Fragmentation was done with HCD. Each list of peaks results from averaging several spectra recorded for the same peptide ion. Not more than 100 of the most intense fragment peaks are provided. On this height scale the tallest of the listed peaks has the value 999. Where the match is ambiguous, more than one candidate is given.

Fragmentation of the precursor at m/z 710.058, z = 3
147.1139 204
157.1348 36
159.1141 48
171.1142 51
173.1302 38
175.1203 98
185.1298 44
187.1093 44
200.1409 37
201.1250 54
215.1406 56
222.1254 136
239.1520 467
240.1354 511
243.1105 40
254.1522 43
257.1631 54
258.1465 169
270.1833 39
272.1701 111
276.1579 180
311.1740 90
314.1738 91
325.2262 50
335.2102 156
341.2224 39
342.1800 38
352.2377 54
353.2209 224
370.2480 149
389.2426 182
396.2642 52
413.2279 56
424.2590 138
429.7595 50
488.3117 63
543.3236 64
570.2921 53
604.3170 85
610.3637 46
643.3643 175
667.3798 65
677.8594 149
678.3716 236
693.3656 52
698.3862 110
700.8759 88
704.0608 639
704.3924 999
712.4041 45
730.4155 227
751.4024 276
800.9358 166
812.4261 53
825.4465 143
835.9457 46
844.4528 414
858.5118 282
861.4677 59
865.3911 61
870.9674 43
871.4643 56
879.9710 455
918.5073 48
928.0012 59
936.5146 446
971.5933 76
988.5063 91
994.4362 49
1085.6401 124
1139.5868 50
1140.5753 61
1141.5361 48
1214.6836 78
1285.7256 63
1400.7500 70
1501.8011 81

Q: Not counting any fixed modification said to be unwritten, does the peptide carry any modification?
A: Negative.

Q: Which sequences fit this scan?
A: QKLASVTDAENIKNQVLEK (confident)

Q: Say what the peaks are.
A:
147.11: y1
157.13: int. LA-CO
159.11: int. SV-CO
173.13: int. VT-CO
185.13: int. LA
187.11: int. SV
201.13: int. VT
239.15: b2-H2O
240.14: b2-NH3
243.11: int. NQ
257.16: b2
258.15: y2-H2O
276.16: y2
341.22: int. QVL
342.18: int. NQV
352.24: b3-H2O
353.22: b3-NH3
370.25: b3
389.24: y3
413.23: b8-H2O²⁺
424.26: b4-NH3
429.76: y7²⁺
488.31: y4
543.32: y9²⁺
570.29: b11-H2O²⁺
610.36: b6-NH3
643.36: y11²⁺
667.38: y18³⁺
700.88: y12²⁺
704.06: parent-H2O³⁺
704.39: parent-NH3³⁺
712.40: y6-H2O
730.42: y6
751.40: y13²⁺
800.94: y14²⁺
812.43: b15-NH3²⁺
825.45: b8-H2O
835.95: y15-NH3²⁺
844.45: y15²⁺
858.51: y7
861.47: b16-H2O²⁺
870.97: y16-H2O²⁺
871.46: y16-NH3²⁺
879.97: y16²⁺
918.51: b17-NH3²⁺
928.00: y17-NH3²⁺
936.51: y17²⁺
971.59: y8
1085.64: y9
1139.59: b11-H2O
1140.58: b11-H2O iso1
1214.68: y10
1285.73: y11
1400.75: y12
1501.80: y13